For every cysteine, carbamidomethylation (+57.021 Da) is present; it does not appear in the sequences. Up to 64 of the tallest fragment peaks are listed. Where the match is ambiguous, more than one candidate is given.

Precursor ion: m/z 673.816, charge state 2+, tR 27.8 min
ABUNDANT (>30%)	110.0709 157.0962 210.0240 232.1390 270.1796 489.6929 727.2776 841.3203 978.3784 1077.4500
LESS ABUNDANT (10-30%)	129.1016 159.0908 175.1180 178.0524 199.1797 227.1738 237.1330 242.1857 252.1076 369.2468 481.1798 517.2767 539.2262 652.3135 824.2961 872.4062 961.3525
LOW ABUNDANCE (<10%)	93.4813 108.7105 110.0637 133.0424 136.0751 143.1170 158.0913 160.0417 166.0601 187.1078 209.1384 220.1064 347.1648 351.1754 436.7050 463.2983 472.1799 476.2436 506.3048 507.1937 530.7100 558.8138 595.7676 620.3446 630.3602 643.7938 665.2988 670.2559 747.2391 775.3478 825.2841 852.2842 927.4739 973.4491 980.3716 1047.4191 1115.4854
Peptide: (+43.01)-LIVHNGYCDGR (highly likely)
Formula: C56H87N19O18S
Theoretical neutral mass: 1345.6197 Da
Bonds covered: 10 of 10
Source protein: Retinol-binding protein 4 (RBP4, P02753)
Organism: Homo sapiens
Precursor neutral mass: 1345.617 Da
Marked peaks: 841.3203: y7 | 978.3784: y8 | 232.1390: y2 | 110.0709: imm H | 270.1796: b2 | 489.6929: y8(2+) | 727.2776: y6 | 157.0962: b1 | 1077.4500: y9 | 539.2262: y9(2+) | 129.1016: a1 | 237.1330: int VH | 481.1798: y8-NH3(2+) | 252.1076: int HN | 175.1180: y1 | 824.2961: y7-NH3 | 961.3525: y8-NH3 | 369.2468: b3 | 242.1857: a2 | 595.7676: y10(2+) | 665.2988: p-NH3(2+) | 506.3048: b4 | 507.1937: y4 | 670.2559: y5 | 209.1384: int VH-CO | 136.0751: imm Y | 158.0913: y1-NH3 | 133.0424: imm C(cam) | 620.3446: b5 | 530.7100: y9-NH3(2+) | 351.1754: int VHN | 347.1648: y3 | 1115.4854: b9

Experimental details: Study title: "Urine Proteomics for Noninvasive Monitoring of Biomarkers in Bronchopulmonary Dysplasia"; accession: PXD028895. The sample was sourced from Homo sapiens. Digestion: trypsin. Acquired on Q Exactive with HCD.